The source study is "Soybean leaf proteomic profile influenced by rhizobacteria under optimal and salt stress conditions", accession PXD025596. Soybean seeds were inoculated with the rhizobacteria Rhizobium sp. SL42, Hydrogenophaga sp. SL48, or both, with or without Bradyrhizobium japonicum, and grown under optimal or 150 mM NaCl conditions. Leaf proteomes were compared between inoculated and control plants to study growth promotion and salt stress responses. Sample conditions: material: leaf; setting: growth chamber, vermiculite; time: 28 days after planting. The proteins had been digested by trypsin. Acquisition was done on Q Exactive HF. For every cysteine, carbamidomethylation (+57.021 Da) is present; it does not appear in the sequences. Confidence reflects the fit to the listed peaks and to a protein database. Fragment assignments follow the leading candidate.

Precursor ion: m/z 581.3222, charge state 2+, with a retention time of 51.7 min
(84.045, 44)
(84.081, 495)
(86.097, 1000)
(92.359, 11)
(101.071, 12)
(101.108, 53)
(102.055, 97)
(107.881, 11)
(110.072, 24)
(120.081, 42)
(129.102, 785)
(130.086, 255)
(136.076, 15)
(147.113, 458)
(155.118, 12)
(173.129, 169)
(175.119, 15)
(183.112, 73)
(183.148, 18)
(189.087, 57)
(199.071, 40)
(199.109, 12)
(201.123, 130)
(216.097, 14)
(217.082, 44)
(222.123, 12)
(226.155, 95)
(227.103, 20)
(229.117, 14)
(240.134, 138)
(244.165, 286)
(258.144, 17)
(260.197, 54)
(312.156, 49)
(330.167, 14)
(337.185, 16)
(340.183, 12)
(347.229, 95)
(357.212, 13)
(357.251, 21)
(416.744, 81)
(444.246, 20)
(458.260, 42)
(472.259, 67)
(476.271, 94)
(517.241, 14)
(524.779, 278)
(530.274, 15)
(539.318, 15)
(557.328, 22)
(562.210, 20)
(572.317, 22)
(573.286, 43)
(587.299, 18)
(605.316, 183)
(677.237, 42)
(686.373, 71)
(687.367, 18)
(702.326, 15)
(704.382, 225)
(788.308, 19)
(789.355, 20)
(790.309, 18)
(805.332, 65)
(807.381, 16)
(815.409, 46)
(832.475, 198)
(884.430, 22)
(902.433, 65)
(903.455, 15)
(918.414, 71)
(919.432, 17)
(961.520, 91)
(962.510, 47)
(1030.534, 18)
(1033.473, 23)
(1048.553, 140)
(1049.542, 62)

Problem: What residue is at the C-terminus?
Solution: K, lysine.

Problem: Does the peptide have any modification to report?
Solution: No modification to report.

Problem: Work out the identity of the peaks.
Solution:
  147.113 y1 +K
  260.197 y2 +I
  347.229 y3 +S
  476.271 y4 +E
  605.316 y5 +E
  704.382 y6 +V
  832.475 y7 +K
  416.744 y7++
  961.520 y8 +E
  1048.553 y9 +S
  524.779 y9++
  201.123 b2 +IS
  330.167 b3 +E
  458.260 b4 +K
  557.328 b5 +V
  686.373 b6 +E
  815.409 b7 +E
  129.102 y1-H2O
  130.086 y1-NH3
  587.299 y5-H2O
  472.259 y8-H2O++
  1030.534 y9-H2O
  183.112 b2-H2O
  312.156 b3-H2O
  539.318 b5-H2O
  884.430 b8-H2O
  173.129 a2
  572.317 prec-H2O++
  189.087 internal-SE-CO
  199.071 internal-SE-H2O
  217.082 internal-SE
  229.117 internal-VE
  240.134 internal-EK-H2O
  258.144 internal-EK
  357.212 internal-EKV
  444.246 internal-SEKV
  84.045 imm E-H2O
  84.081 imm K-NH3
  86.097 imm L/I
  101.108 imm K
  102.055 imm E

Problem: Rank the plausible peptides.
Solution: ISEKVEESIK 99%